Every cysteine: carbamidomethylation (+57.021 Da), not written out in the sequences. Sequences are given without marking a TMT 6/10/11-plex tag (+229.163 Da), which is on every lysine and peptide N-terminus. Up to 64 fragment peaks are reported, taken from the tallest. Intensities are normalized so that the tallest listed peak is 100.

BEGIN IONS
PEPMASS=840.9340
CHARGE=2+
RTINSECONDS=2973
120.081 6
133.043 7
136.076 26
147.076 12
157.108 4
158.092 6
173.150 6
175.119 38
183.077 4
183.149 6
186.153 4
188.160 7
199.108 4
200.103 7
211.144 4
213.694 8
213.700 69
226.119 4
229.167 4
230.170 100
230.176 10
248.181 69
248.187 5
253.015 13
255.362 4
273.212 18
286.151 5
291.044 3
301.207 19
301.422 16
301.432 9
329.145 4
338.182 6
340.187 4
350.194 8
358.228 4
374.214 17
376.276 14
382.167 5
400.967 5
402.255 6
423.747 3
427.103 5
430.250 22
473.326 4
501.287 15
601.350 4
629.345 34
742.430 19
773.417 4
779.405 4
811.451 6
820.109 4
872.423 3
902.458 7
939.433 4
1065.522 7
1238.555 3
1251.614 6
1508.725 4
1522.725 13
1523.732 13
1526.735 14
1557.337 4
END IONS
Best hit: AEAQLCYLEAQR
Posterior probability: 99%
Chemical formula: C69[13C]4H118N19[15N]O23S | Precursor mass error: +1.8 ppm | Backbone bonds with an ion: 9 of 11 | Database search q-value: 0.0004 | Protein: A-kinase anchor protein 6 (Akap6, Q2VEB4) | Residues: 909-920 | Measured neutral mass: 1679.853 Da | Order not shown by the fragments: L8-E9, A10-Q11
Peaks accounted for: 175.119 -> y1 | 374.214 -> y3 | 779.405 -> y6 | 939.433 -> y7 | 1251.614 -> y10 | 301.207 -> b1 | 430.250 -> b2 | 501.287 -> b3 | 629.345 -> b4 | 742.430 -> b5 | 902.458 -> b6 | 1065.522 -> b7 | 157.108 -> y1-H2O | 158.092 -> y1-NH3 | 286.151 -> y2-NH3 | 273.212 -> a1 | 402.255 -> a2 | 601.350 -> a4 | 329.145 -> internal-EAQ | 133.043 -> immonium C(cam) | 136.076 -> immonium Y | 230.170 -> whole tag

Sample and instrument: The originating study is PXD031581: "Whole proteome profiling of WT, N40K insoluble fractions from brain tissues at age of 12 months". The sample originates from Mus musculus. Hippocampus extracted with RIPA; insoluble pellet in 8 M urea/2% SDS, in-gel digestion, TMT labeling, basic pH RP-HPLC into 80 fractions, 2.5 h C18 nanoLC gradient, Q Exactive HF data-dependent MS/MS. Recorded for this sample: run type: fraction series; material: hippocampus; time: 12 months of age; extract: RIPA-insoluble fraction (8 M urea, 2% SDS); tmt mix: wild type and N40K transgenic; fraction: 33. Cleavage enzyme: trypsin. Spectra were recorded on Q Exactive HF using HCD fragmentation.